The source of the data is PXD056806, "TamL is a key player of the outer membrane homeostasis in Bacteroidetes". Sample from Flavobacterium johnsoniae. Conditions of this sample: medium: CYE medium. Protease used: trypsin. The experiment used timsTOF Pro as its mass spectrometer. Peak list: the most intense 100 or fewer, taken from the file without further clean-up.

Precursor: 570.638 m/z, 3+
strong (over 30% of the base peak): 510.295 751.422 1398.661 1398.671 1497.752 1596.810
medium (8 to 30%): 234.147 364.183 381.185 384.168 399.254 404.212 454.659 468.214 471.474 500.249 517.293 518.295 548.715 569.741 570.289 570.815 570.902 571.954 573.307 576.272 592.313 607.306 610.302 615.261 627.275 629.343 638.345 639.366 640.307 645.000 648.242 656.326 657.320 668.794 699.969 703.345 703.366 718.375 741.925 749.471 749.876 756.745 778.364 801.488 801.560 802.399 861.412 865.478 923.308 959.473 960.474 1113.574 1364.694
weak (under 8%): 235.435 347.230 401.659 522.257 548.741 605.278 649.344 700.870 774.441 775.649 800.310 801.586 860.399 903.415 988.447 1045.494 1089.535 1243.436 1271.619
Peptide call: IVVSGHDHNLQYISK, probability 99%
PTMs: none
Formula: C76H120N22O23
Monoisotopic mass: 1708.8897 Da
Intensity explained: 35%
Cleavages seen: 10 of 14
Termini: one end was not made by the enzyme
Residues whose order the peaks leave open: G5-H8, S14-K15
Ions assigned: 234.15 y2, 347.23 y3, 510.30 y4, 638.35 y5, 751.42 y6, 865.48 y7, 656.33 y11++, 1398.67 y12, 1497.75 y13, 1596.81 y14, 399.25 b4, 959.47 b9, 518.30 int(LQYI), 960.47 b9 iso1